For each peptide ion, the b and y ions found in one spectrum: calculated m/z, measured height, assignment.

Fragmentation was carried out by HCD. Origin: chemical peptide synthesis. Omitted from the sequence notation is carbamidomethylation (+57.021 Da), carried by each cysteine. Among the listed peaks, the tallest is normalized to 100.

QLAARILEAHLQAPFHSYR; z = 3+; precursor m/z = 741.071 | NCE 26
175.119;14 "y1",
552.320;76 "b10++",
559.791;15 "y9++",
608.862;65 "b11++",
628.320;15 "y10++",
663.839;69 "y11++",
672.891;68 "b12++",
708.410;100 "b13++",
806.394;95 "y6",
877.432;55 "y7",
895.536;39 "b8",
966.573;42 "b9",
990.532;41 "y17++",
1005.490;71 "y8",
1103.632;15 "b10",
1118.574;30 "y9"

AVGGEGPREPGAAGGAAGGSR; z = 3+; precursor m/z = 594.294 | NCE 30
171.113;20 "b2",
175.119;3 "y1",
228.134;5 "b3",
285.156;1 "b4",
352.178;1 "y9++",
376.194;11 "y4",
427.212;1 "b9++",
447.231;12 "y5",
464.733;5 "y12++",
504.249;2 "b11++",
518.268;3 "y6",
529.255;1 "y13++",
539.767;2 "b12++",
575.286;11 "b13++",
575.290;11 "y7",
632.307;21 "b15++",
632.311;21 "y8",
655.832;8 "y15++",
684.342;25 "y16++",
703.345;9 "b17++",
703.348;9 "y9",
748.864;4 "y17++",
774.385;3 "y10",
777.374;11 "y18++",
805.885;100 "y19++",
853.416;3 "b9",
928.460;3 "y12",
1007.490;3 "b11",
1078.528;4 "b12"

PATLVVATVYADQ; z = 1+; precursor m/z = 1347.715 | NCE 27
270.145;17 "b3",
383.229;28 "b4",
482.297;100 "b5",
496.204;14 "y4",
581.366;81 "b6",
652.403;84 "b7",
753.451;53 "b8",
767.357;10 "y7",
852.519;20 "b9",
866.425;11 "y8",
1015.582;38 "b10",
1086.619;19 "b11",
1201.646;27 "b12"

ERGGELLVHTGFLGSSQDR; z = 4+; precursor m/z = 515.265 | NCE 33
175.119;39 "y1",
253.122;5 "y4++",
290.146;14 "y2",
400.194;3 "b4",
418.204;30 "y3",
496.270;30 "b9++",
505.237;45 "y4",
529.237;11 "b5",
546.793;26 "b10++",
575.304;81 "b11++",
592.269;33 "y5",
642.321;13 "b6",
648.838;100 "b12++",
705.380;24 "b13++",
733.891;15 "b14++",
755.405;18 "b7",
854.473;44 "b8",
991.532;3 "b9"

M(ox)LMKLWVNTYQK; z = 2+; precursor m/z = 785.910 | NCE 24
147.113;25 "y1",
261.127;48 "b2",
275.171;35 "y2",
392.167;52 "b3",
438.235;14 "y3",
520.262;14 "b4",
539.282;9 "y4",
567.296;7 "b9++",
633.346;37 "b5",
655.850;26 "y10++",
752.394;51 "y6",
819.426;33 "b6",
918.494;27 "b7",
938.473;100 "y7",
1051.557;91 "y8",
1133.585;9 "b9",
1179.652;36 "y9",
1296.648;12 "b10",
1310.693;24 "y10"

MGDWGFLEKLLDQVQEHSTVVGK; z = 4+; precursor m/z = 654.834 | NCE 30
147.113;9 "y1",
189.069;18 "b2",
204.134;25 "y2",
303.203;11 "y3",
304.096;18 "b3",
364.208;5 "y7++",
490.175;3 "b4",
492.759;8 "y9++",
503.319;2 "y5",
542.293;8 "y10++",
560.981;4 "y15+++",
590.351;6 "y6",
606.323;18 "y11++",
641.690;6 "y17+++",
663.836;16 "y12++",
690.713;11 "y18+++",
709.720;36 "y19+++",
720.378;16 "y13++",
727.410;13 "y7",
771.746;45 "y20+++",
776.920;12 "y14++",
810.088;28 "y21+++",
829.096;100 "y22+++",
840.968;11 "y15++",
856.452;9 "y8",
905.489;8 "y16++",
962.031;11 "y17++",
984.511;13 "y9",
1035.565;4 "y18++",
1064.076;6 "y19++",
1083.579;6 "y10"